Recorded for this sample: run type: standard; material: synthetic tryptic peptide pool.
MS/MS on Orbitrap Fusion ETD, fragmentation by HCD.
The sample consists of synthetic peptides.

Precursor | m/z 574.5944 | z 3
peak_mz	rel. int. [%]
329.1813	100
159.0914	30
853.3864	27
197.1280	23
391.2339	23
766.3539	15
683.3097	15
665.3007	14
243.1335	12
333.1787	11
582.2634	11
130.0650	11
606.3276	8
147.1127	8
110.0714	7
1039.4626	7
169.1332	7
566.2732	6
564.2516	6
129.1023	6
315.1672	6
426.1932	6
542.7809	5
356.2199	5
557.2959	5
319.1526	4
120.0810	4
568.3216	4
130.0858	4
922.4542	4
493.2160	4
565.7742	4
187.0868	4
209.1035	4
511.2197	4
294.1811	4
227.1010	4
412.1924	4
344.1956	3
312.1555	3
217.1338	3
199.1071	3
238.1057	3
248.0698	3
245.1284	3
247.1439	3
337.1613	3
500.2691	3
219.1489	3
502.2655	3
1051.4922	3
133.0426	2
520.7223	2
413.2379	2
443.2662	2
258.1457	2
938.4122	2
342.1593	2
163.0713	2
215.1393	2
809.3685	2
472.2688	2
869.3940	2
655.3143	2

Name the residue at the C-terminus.
K, that is, lysine.

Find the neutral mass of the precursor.
That works out to 1720.761 Da: (m/z − 1.00728) × 3.

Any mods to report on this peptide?
Yes, it carries carbamidomethylation on C10.

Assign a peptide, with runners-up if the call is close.
HAQSSATWSC(cam)SQPFK [99%]

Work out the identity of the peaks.
immonium W: 159.0914
y7+: 853.3864
y3+: 391.2339
y6+: 766.3539
b7+: 683.3097
b7-H2O+: 665.3007
b6+: 582.2634
y5+: 606.3276
y1+: 147.1127
immonium H: 110.0714
y8+: 1039.4626
b6-H2O+: 564.2516
y1-H2O+: 129.1023
b8-H2O++: 426.1932
b3-H2O+: 319.1526
immonium F: 120.0810
y1-NH3+: 130.0858
b5-H2O+: 493.2160
b2+: 209.1035
y2+: 294.1811
internal-PF-CO: 217.1338
internal-SC(cam): 248.0698
internal-PF: 245.1284
b3+: 337.1613
y4-NH3+: 502.2655
immonium C(cam): 133.0426
b9-H2O+: 938.4122
b7++: 342.1593
b8+: 869.3940
a7+: 655.3143

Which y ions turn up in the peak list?
y1, y2, y3, y5, y6, y7 and y8.

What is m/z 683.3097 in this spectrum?
m/z 683.3097 is b7+: the first 7 residues (HAQSSAT), charge 1+.